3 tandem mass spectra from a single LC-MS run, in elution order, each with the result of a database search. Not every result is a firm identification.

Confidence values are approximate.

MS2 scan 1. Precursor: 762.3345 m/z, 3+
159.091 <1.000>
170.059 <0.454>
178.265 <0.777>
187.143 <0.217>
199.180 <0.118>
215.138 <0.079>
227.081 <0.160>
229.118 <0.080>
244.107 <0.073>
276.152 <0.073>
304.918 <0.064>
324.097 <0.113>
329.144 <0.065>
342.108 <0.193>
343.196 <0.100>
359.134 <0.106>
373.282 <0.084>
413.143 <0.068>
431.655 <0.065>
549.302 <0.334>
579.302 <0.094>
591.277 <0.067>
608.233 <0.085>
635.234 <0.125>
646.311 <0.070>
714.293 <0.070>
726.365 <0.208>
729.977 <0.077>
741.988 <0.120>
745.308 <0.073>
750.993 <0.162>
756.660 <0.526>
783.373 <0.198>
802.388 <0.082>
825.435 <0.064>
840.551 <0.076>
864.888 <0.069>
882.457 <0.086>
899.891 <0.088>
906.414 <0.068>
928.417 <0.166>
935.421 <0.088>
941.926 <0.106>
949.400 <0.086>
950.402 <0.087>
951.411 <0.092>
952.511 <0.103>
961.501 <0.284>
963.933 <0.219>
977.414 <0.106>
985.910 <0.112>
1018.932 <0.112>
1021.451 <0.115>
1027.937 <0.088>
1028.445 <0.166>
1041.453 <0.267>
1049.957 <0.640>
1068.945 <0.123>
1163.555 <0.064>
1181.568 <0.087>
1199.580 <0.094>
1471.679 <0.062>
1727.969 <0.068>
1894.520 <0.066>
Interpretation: WGDAGAEYVVESTGVFTTTEK with a calcium ion in place of two protons (+37.947 Da) (unlocalised) 0.90
Interpreted peaks: 159.091 = Imm-W, 244.107 = b(2), 276.152 = y(2), 359.134 = b(3), 579.302 = y(5), 591.277 = y(11)-18^2+, 726.365 = y(6), 756.660 = p-17^3+, 825.435 = y(7), 882.457 = y(8), 899.891 = y(16)^2+, 928.417 = y(17)^2+, 963.933 = y(18)^2+, 1021.451 = y(19)^2+, 1041.453 = y(20)-17^2+, 1049.957 = y(20)^2+, 1181.568 = y(11)-18, 1199.580 = y(11)

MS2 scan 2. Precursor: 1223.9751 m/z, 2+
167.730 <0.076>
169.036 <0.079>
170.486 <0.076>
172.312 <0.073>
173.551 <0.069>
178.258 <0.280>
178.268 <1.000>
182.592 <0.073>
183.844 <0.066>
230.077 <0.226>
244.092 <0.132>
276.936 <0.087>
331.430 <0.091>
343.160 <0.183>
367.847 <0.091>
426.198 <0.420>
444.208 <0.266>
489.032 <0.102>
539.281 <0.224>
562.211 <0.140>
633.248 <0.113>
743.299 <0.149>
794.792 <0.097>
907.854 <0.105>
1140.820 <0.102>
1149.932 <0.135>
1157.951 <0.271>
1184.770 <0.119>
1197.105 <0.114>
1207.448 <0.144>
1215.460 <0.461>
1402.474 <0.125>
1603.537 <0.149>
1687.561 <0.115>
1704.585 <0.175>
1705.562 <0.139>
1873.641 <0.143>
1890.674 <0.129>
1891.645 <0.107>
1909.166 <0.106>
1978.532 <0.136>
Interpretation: DNLTLWTSDTQGDEAEAGEGGEN + a calcium ion in place of two protons (+37.947 Da) (site open) 0.40; something else 0.60
Interpreted peaks: 230.077 = b(2), 244.092 = y(2)-18, 343.160 = b(3), 426.198 = b(4)-18, 444.208 = b(4), 539.281 = b(5)-18, 562.211 = y(6), 633.248 = y(7), 1215.460 = p-17^2+, 1603.537 = y(16), 1687.561 = y(17)-17, 1704.585 = y(17), 1873.641 = y(18)-17, 1890.674 = y(18)

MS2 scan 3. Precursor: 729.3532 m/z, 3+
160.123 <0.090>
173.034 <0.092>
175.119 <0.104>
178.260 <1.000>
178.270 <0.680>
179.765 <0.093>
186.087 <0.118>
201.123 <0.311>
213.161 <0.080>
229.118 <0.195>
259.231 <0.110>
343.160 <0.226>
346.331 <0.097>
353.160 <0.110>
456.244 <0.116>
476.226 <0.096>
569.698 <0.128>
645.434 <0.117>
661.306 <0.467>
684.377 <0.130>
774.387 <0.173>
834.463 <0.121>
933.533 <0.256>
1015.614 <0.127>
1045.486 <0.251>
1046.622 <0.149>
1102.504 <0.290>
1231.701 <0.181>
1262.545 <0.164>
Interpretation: DLGGIVLANAC(cam)GPC(pam)IGQWDR 0.75; something else 0.25
Interpreted peaks: 175.119 = y(1), 201.123 = a(2), 229.118 = b(2), 343.160 = b(4), 456.244 = b(5), 476.226 = y(3), 661.306 = y(5), 774.387 = y(6), 1045.486 = y(8), 1102.504 = y(9), 1262.545 = y(10)

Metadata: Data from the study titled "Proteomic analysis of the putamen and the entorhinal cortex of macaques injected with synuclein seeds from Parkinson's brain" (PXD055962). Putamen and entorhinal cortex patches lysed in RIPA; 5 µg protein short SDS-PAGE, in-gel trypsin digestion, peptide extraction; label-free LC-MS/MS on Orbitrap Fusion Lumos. Conditions of this sample: organism: Papio (baboon). Enzyme used for proteolysis: trypsin. The mass spectrometer used was Orbitrap Fusion Lumos, with HCD as the fragmentation method.